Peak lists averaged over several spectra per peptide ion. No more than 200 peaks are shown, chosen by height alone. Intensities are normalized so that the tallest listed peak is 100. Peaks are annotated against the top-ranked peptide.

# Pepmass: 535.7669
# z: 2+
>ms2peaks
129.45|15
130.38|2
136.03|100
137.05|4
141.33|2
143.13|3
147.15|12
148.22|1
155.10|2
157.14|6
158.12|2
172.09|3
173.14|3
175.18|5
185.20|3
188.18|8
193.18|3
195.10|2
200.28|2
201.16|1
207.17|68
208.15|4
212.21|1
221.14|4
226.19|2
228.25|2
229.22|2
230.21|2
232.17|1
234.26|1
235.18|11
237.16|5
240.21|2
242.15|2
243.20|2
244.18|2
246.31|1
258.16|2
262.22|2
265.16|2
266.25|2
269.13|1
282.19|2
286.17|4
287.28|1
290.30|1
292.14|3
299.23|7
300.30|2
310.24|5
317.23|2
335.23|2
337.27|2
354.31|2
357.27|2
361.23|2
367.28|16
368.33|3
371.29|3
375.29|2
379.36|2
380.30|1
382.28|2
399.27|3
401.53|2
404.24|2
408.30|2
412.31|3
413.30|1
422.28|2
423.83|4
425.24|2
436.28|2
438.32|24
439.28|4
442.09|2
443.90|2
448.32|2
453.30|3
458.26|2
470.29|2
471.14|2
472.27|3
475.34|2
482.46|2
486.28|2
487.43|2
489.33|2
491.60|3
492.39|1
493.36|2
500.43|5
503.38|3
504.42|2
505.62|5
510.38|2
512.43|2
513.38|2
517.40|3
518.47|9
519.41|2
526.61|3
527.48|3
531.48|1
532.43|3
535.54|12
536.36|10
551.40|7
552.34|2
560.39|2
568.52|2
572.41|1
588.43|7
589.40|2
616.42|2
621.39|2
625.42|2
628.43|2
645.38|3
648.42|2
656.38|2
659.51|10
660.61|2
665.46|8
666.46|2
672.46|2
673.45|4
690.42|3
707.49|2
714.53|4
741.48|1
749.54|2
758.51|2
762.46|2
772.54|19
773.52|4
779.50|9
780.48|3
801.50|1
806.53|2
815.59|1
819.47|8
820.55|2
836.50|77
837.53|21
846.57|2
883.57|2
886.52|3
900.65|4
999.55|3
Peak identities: 147.15 is y1 +K | 310.24 is y2 +Y | 367.28 is y3 +G | 438.32 is y4 +A | 551.40 is y5 +I | 665.46 is y6 +N | 779.50 is y7 +N | 836.50 is y8 +G | 999.55 is y9 +Y | 235.18 is b2 +AY | 819.47 is y8-NH3 | 207.17 is a2 | 136.03 is imm. Y | 368.33 is y3+i | 439.28 is y4+i | 552.34 is y5+i | 666.46 is y6+i | 780.48 is y7+i | 820.55 is y8-NH3+i | 837.53 is y8+i
Call: AYGNNIAGYK
Est. probability: 99%
Mods: none; Chemical formula: C48H71N13O15; Explained intensity: 51%; Backbone bonds with an ion: 9 of 9; Residues the ladder does not order: none

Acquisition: This sample is of Zea mays origin. Dissociation method: HCD. MS2 resolution: low (0.5 m/z tolerance).